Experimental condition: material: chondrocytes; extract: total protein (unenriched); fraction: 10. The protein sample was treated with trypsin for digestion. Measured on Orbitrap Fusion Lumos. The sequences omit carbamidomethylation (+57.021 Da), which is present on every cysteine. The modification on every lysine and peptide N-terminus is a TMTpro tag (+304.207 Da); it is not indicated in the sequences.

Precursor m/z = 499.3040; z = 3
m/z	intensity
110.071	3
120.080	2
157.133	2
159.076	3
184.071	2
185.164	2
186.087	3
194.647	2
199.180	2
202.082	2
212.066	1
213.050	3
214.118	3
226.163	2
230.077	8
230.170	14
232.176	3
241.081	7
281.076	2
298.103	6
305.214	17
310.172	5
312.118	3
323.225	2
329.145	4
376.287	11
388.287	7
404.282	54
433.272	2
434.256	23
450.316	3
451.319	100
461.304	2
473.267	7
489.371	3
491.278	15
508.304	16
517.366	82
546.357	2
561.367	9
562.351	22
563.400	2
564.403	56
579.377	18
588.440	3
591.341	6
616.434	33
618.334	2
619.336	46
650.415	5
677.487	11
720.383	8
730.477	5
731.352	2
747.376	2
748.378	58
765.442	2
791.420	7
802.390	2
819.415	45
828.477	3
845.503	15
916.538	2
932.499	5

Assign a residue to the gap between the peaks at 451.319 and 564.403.
The observed gap, 113.084, agrees with the residue mass of leucine or isoleucine (L/I), 113.084.

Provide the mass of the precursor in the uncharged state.
M = (m/z − 1.00728) × 3 = 1494.890 Da.

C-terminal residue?
K, lysine.

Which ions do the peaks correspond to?
y1+ = 451.319, y1++ = 226.163, y2+ = 564.403, y3+ = 677.487, b1+ = 434.256, b2+ = 491.278, b3+ = 619.336, b4+ = 748.378, b5+ = 819.415, b6+ = 932.499, b2-H2O+ = 473.267, b4-NH3+ = 731.352, b5-NH3+ = 802.390, a3+ = 591.341, a4+ = 720.383, a5+ = 791.420, internal-GQ = 186.087, internal-QEA = 329.145, cleaved tag = 305.214

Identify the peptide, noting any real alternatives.
EGQEAILK - secure

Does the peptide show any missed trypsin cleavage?
Zero.

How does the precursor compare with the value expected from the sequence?
The theoretical m/z is 499.3040, which gives an error of -0.1 ppm.